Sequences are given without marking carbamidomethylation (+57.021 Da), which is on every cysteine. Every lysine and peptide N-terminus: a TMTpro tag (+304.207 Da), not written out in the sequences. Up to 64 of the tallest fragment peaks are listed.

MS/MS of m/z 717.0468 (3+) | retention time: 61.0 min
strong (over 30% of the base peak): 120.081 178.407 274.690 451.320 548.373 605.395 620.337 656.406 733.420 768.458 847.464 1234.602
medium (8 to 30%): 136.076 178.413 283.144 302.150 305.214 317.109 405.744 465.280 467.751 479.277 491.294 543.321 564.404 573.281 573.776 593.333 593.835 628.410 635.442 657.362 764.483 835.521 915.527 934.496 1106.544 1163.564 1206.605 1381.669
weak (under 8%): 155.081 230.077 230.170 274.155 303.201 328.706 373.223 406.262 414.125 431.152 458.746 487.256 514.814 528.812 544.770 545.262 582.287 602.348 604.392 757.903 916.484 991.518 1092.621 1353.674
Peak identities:
y1 +K	451.320
y2 +P	548.373
y2++	274.690
y3 +G	605.395
y3++	303.201
y4 +Y	768.458
y5 +F	915.527
b1 +W	491.294
b2 +E	620.337
b3 +L	733.420
b4 +N	847.464
b5 +S	934.496
b6 +G	991.518
b7 +D	1106.544
b8 +G	1163.564
b9 +A	1234.602
b10 +F	1381.669
b5-H2O	916.484
a9	1206.605
a10	1353.674
internal GP	155.081
internal GDG	230.077
internal SGDG	317.109
immonium F	120.081
immonium Y	136.076
intact tag	305.214
Proposed peptides:
  WELNSGDGAFYGPK (confidence 0.99)
PTMs: only the fixed ones | Molecular formula: C87[13C]14H147N19[15N]4O28 | Share of listed intensity explained: 61% | Source protein: Threonine--tRNA ligase 1, cytoplasmic (TARS1, P26639) | Residues: 530-543 | Measured neutral mass: 2148.119 Da
Further peaks fit a co-eluting peptide: THLPGFVEQAEALK/3 at m/z 716.75, with b2 543.321, y2 564.404, y3 635.442, b3 656.406, y4 764.483, y5 835.521, y7 1092.621

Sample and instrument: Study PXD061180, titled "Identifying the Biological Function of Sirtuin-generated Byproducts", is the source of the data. In terms of species, the sample is from Homo sapiens. Conditions of this sample: strain: HCT116; material: cell lysate; extract: soluble fraction after 48-58 °C heat gradient; multiplexed treatments: water control, O-acetyl-ADP-ribose, ADP-ribose, nicotinamide, NAD, AMP (1 mM each). The protein sample was treated with trypsin for digestion. Fragmentation: HCD; instrument: Orbitrap Fusion Lumos.